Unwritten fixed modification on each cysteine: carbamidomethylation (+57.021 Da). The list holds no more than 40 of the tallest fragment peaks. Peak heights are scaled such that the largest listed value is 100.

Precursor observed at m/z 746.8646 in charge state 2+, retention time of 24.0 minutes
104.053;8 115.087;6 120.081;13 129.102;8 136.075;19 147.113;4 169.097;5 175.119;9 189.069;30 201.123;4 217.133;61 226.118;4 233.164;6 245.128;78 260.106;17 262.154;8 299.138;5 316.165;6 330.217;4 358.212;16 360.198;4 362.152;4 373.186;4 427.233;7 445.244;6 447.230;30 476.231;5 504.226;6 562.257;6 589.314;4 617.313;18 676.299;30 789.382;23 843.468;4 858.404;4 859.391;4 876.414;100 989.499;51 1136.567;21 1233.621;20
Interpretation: MGAPFISINDSGGAR 0.99
Monoisotopic mass: 1491.7140 Da | Explained intensity: 89% | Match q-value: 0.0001
Matched peaks: y1 +R at 175.12 | y4 +GGA at 360.20 | y5 +S at 447.23 | y6 +D at 562.26 | y7 +N at 676.30 | y8 +I at 789.38 | y9 +S at 876.41 | y10 +I at 989.50 | y11 +F at 1136.57 | y12 +P at 1233.62 | b2 +MG at 189.07 | b3 +A at 260.11 | b5 +PF at 504.23 | b6 +I at 617.31 | y9-H2O at 858.40 | y9-NH3 at 859.39 | a5 at 476.23 | a6 at 589.31 | int. AP at 169.10 | int. IS at 201.12 | int. PF-CO at 217.13 | int. GAP at 226.12 | int. PF at 245.13 | int. APF at 316.17 | int. PFI at 358.21 | int. GAPF at 373.19 | int. PFIS at 445.24 | imm M at 104.05 | imm F at 120.08

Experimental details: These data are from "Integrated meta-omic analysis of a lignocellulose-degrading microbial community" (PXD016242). Conditions of this sample: organism: SEM1b microbial consortium (Ruminiclostridium thermocellum, Coprothermobacter proteolyticus, Methanothermobacter thermautotrophicus and others); material: cells from culture; medium: spruce cellulose medium; time: 18 h. Proteolysis: trypsin. Acquired on Q Exactive with HCD.